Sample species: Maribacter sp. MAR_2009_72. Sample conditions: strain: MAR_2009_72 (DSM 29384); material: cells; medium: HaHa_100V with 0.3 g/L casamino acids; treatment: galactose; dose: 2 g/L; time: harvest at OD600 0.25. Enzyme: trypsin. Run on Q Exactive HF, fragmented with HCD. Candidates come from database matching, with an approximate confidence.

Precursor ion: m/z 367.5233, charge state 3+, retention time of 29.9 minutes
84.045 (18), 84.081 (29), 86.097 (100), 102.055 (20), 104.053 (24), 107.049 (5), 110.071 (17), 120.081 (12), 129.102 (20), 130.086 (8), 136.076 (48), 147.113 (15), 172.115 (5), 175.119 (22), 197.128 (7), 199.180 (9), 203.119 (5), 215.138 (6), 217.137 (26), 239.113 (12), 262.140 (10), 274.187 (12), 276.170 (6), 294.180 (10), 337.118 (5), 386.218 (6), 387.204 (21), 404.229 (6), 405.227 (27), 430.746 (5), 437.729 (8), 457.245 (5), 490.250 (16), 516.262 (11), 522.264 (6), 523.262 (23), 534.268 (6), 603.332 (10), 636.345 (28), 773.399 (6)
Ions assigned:
* 175.119 = y1
* 274.187 = y2
* 405.227 = y3
* 203.119 = y3²⁺
* 534.268 = y4
* 276.170 = b2
* 404.229 = b3
* 516.262 = y4-H2O
* 386.218 = b3-H2O
* 387.204 = b3-NH3
* 84.045 = immonium E-H2O
* 84.081 = immonium K-NH3
* 102.055 = immonium E
* 104.053 = immonium M
* 120.081 = immonium F
* 136.076 = immonium Y
Putative IDs:
- KFQYEMVR (confident, 99%)
Modified residues: none
Chemical formula: C50H77N13O13S
Mass error: -0.3 ppm
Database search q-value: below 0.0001
Observed mass: 1099.548 Da